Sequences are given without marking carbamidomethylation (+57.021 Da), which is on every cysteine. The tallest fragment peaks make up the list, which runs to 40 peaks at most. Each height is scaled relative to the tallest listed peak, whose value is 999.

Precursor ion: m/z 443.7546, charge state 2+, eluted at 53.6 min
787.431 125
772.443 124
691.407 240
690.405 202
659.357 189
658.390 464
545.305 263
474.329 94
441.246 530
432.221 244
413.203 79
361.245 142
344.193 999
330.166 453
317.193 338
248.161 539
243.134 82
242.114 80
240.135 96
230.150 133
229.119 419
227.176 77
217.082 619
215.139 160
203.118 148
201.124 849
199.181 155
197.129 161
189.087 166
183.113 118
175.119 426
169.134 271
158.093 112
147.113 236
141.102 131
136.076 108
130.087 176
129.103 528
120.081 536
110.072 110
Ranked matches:
1. VELLDAAR (0.99)
Precursor error: +3.0 ppm; Matched intensity: 30%; Bond coverage: 6 of 7; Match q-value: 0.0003; Organism: Mus musculus; Observed mass: 885.495 Da; Residues whose order the peaks leave open: none
Fragment matches: a2 = 201.124, y6 = 658.390, y1 = 175.119, b2 = 229.119, y3 = 317.193, y5 = 545.305, y4 = 432.221, y7 = 787.431, y1-17 = 158.093

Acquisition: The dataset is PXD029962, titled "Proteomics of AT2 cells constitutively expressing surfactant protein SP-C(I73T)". Biological source: Mus musculus. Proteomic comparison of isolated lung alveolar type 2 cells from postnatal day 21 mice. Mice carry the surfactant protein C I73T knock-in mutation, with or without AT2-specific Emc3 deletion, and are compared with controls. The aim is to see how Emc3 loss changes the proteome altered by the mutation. The sample: strain: C57BL/6J; material: isolated lung alveolar type 2 cells; genotype: Sftpc I73T knock-in with Emc3 deletion in AT2 cells (I73T/CreERT;Emc3 flox/flox). Proteolysis was carried out with trypsin. MS/MS on Q Exactive HF, fragmentation by HCD.